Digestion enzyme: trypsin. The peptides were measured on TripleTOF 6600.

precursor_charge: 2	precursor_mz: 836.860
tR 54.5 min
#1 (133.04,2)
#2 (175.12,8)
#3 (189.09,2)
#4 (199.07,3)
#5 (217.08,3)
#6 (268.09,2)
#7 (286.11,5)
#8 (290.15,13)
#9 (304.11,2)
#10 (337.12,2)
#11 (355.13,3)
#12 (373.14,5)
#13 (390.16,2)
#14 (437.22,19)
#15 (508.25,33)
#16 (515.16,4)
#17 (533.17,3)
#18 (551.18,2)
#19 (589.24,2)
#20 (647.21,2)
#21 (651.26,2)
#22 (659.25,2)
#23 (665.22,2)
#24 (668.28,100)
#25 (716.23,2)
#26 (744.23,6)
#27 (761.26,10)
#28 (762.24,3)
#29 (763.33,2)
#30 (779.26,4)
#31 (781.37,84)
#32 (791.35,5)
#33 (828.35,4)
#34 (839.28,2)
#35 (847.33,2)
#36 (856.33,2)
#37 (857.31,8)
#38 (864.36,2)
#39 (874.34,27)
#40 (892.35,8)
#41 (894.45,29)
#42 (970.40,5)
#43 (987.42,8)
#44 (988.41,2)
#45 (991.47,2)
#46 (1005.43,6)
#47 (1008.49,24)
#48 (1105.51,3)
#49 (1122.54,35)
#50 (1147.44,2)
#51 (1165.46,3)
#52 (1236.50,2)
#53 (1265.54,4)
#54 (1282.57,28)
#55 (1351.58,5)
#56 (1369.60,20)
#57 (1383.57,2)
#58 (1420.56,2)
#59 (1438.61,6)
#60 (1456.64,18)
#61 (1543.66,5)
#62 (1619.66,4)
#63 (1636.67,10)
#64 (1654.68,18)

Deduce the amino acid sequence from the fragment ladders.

The neutral mass calculated from the precursor m/z 836.860 and charge 2+ is 1671.705 Da.

The y ladder begins at 19.018 (water plus a proton) and is read from the C-terminus:
y1 175.12: +156.10 = R
y2 290.15: +115.03 = D
y3 437.22: +147.07 = F
y4 508.25: +71.03 = A
y5 668.28: +160.03 = C(+57.02)
y6 781.37: +113.09 = L/I
y7 894.45: +113.08 = L/I
y8 1008.49: +114.04 = N
y9 1122.54: +114.05 = N
y10 1282.57: +160.03 = C(+57.02)
y11 1369.60: +87.03 = S
y12 1456.64: +87.04 = S
y13 1543.66: +87.02 = S
Going from the last y ion to the whole peptide (MH+): 129.05 = E

b ladder as read from the N-terminus, with a proton (1.007) as the base:
b2 217.08: +216.07 = a gap consistent with D + T, or E + S
b3 304.11: +87.03 = S
b5 551.18: +247.07 = a gap consistent with C(+57.02) + S
b6 665.22: +114.04 = N
b7 779.26: +114.04 = N
b8 892.35: +113.09 = L/I
b9 1005.43: +113.08 = L/I
b10 1165.46: +160.03 = C(+57.02)
b11 1236.50: +71.04 = A
b12 1383.57: +147.07 = F
End of the b ladder to MH+ - H2O: 271.13 = a gap consistent with D + R

Assigned peptide ESSSC[+57.0215]NNLLC[+57.0215]AFDR, theoretical mass 1671.698 Da. Note that the steps do not separate L from I.

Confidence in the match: near certain, 99%
Assigned peaks: [(133.04, "Imm-C(cam)"), (175.12, "y1"), (189.09, "a2"), (199.07, "b2-H2O"), (217.08, "b2"), (286.11, "b3-H2O"), (290.15, "y2"), (304.11, "b3"), (373.14, "b4-H2O"), (437.22, "y3"), (508.25, "y4"), (533.17, "b5-H2O"), (551.18, "b5"), (647.21, "b6-H2O"), (651.26, "y5-NH3"), (665.22, "b6"), (668.28, "y5"), (761.26, "b7-H2O"), (762.24, "b7-NH3"), (763.33, "y13-H2O 2+"), (779.26, "b7"), (781.37, "y6"), (828.35, "precursor-NH3 2+"), (864.36, "a8"), (874.34, "b8-H2O"), (892.35, "b8"), (894.45, "y7"), (987.42, "b9-H2O"), (988.41, "b9-NH3"), (991.47, "y8-NH3"), (1005.43, "b9"), (1008.49, "y8"), (1105.51, "y9-NH3"), (1122.54, "y9"), (1165.46, "b10"), (1236.50, "b11"), (1265.54, "y10-NH3"), (1282.57, "y10"), (1369.60, "y11"), (1383.57, "b12"), (1456.64, "y12"), (1543.66, "y13")]